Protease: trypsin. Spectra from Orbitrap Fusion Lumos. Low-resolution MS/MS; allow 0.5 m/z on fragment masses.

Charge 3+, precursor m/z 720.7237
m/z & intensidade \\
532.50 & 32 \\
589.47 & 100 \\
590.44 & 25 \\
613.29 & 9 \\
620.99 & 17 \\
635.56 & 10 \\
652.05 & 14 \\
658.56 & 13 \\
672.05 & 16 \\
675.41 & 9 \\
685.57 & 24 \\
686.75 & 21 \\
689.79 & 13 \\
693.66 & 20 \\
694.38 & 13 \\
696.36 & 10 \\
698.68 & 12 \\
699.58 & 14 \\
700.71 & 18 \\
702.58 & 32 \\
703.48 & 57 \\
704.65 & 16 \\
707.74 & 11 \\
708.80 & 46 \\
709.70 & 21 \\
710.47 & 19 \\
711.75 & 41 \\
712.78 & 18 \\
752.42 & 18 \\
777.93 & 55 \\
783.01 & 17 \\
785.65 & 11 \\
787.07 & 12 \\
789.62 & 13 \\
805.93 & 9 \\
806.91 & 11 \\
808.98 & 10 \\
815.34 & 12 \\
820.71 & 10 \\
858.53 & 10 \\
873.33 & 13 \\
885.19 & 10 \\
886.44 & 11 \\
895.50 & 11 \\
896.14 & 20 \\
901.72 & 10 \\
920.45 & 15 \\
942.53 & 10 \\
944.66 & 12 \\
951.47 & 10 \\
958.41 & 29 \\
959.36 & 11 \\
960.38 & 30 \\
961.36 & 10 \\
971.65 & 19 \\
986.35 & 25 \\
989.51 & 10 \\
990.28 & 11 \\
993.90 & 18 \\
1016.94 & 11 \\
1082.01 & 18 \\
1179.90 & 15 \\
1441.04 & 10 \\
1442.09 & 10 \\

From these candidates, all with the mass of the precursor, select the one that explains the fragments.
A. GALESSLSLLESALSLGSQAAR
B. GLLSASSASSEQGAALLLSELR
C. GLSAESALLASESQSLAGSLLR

A.

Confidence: secure
Assignments: 532.50: y5 | 589.47: y6 | 702.58: y7 | 789.62: y8 | 652.05: y13^2+ | 708.80: y14^2+ | 895.50: y18^2+ | 960.38: y19^2+ | 1016.94: y20^2+ | 658.56: b7 | 971.65: b10 | 815.34: b17^2+ | 958.41: b20^2+ | 993.90: b21^2+ | 858.53: b9 or b18^2+ | 590.44: y6 isotope